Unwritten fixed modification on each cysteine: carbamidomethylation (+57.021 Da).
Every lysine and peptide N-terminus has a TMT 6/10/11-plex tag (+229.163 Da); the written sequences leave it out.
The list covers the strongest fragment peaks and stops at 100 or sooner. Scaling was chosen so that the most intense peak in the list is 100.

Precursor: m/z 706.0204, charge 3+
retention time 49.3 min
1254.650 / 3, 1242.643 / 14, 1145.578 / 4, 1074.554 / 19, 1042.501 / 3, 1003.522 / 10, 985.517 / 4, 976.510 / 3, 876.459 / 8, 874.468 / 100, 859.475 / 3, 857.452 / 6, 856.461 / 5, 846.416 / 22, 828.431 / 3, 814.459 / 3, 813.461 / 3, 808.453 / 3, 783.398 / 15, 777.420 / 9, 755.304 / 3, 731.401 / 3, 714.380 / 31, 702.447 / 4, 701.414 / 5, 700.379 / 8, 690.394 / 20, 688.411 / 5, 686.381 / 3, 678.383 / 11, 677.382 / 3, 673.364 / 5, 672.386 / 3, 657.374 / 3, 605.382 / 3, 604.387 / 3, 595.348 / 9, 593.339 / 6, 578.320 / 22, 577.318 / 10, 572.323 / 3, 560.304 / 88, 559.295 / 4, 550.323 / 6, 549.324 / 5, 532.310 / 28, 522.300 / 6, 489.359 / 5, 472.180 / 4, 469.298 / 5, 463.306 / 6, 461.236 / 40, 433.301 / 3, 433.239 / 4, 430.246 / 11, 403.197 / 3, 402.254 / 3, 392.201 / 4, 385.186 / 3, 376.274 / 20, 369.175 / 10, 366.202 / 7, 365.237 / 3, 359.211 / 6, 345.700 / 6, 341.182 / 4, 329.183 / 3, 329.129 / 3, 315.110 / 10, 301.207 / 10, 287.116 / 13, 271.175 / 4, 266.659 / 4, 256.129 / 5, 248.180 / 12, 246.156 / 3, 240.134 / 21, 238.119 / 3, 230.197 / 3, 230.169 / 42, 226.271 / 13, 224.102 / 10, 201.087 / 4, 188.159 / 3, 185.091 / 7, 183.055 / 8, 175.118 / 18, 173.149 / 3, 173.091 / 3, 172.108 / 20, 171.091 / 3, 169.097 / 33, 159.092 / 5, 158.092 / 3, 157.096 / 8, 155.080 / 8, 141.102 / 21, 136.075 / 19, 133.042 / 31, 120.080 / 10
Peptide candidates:
1. ACVPGCPAAEPSPASFLR, 0.99
Modified residues: only the fixed ones; Molecular formula: C89[13C]4H147N24[15N]O27S2; Calculated mass: 2115.0444 Da; Precursor error: -2.4 ppm; Intensity explained: 64%; Bond coverage: 14 of 17; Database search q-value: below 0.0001; Source protein: Myotubularin-related protein 5 (SBF1, O95248)
Ions assigned: {"y1": 175.118, "y4": 522.300, "y5": 593.339, "y6": 690.394, "y6++": 345.700, "y7": 777.420, "y8": 874.468, "y9": 1003.522, "y10": 1074.554, "y11": 1145.578, "y12": 1242.643, "b1": 301.207, "b2": 461.236, "b3": 560.304, "b5": 714.380, "b8": 1042.501, "y1-NH3": 158.092, "y2-NH3": 271.175, "y6-H2O": 672.386, "y6-NH3": 673.364, "y8-H2O": 856.461, "y8-NH3": 857.452, "y9-H2O": 985.517, "a2": 433.239, "a3": 532.310, "a5": 686.381, "int. PA-CO": 141.102, "int. PG": 155.080, "int. PS-CO": 157.096, "int. PA": 169.097, "int. AE-CO": 173.091, "int. PS": 185.091, "int. AE": 201.087, "int. SPA-H2O": 238.119, "int. PAA": 240.134, "int. SPA": 256.129, "int. PGC": 315.110, "int. CPA": 329.129, "int. PAAE": 369.175, "int. PASF": 403.197, "immonium F": 120.080, "immonium C(cam)": 133.042, "tag ion": 230.169}

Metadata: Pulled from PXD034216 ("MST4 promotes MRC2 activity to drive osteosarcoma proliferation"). The biological source of the sample is Homo sapiens. The sample: strain: SaOS-2; material: osteosarcoma cells; tmt mix: MST4 overexpression and empty vector control, three replicates each. The proteins underwent trypsin digestion. MS/MS on Orbitrap Fusion, fragmentation by HCD.